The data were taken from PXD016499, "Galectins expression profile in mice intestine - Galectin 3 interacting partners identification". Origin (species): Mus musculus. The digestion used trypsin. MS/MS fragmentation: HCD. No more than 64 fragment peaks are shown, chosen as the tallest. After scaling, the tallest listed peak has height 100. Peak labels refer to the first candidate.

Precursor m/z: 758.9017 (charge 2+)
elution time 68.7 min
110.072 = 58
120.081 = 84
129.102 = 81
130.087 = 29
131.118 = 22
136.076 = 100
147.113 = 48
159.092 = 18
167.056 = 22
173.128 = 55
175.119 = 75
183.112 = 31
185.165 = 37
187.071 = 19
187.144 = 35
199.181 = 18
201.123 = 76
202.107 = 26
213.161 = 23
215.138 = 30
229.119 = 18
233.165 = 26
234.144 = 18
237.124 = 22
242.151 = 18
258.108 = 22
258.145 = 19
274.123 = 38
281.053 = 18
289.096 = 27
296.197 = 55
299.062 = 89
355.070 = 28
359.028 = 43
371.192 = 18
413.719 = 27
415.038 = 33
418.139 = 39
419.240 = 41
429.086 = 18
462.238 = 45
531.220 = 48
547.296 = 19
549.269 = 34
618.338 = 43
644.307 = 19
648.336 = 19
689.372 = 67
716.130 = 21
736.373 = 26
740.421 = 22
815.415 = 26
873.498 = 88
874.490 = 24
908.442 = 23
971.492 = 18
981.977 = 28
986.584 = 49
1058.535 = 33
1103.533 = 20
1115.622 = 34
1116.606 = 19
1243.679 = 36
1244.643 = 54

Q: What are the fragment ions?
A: 175.12 is y1, 419.24 is y3, 547.30 is y4, 618.34 is y5, 689.37 is y6, 873.50 is y8, 986.58 is y9, 1115.62 is y10, 1243.68 is y11, 274.12 is b2, 531.22 is b4, 644.31 is b5, 371.19 is QEL internal, 418.14 is C[Carbamidomethyl]QE internal, 120.08 is imm F

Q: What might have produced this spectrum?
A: IC[Carbamidomethyl]QELIAAAQPFR - confident
Probably co-isolated: VTIFGESAGGISVSSHVVSPMSK (3+, m/z 759.39): 147.11 is y1, 201.12 is b2, 234.14 is y2, 462.24 is y4, 549.27 is y5, 648.34 is y6, 971.49 is y9, 1058.54 is y10